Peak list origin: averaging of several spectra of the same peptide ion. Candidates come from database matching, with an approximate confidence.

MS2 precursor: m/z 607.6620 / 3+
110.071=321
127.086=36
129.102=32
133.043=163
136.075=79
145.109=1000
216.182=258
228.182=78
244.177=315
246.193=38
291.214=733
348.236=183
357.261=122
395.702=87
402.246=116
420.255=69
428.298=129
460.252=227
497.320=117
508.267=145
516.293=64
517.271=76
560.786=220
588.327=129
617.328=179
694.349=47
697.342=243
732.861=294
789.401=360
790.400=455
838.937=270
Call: [iTRAQ4plex]-VLAC[Carbamidomethyl]ISSRPGQC[Carbamidomethyl]GK[iTRAQ4plex] (confidence 99%)
PTMs: an iTRAQ 4-plex tag on the N-terminus, carbamidomethylation on C4, carbamidomethylation on C12 and an iTRAQ 4-plex tag on K14
Theoretical neutral mass: 1819.9640 Da
Cleavages seen: 10 of 13
Assignments:
145.11 → whole tag
291.21 → y1
790.40 → y6
789.40 → y13(2+)
244.18 → b1
732.86 → y12(2+)
216.18 → a1
697.34 → y11(2+)
560.79 → y9(2+)
348.24 → y2
617.33 → y10(2+)
133.04 → immonium C(cam)
508.27 → y3
428.30 → b3
588.33 → b4
357.26 → b2
395.70 → y6(2+)
517.27 → y8(2+)
516.29 → b8(2+)

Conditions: The sample was prepared from Plasmodium falciparum. The experiment used HCD for fragmentation.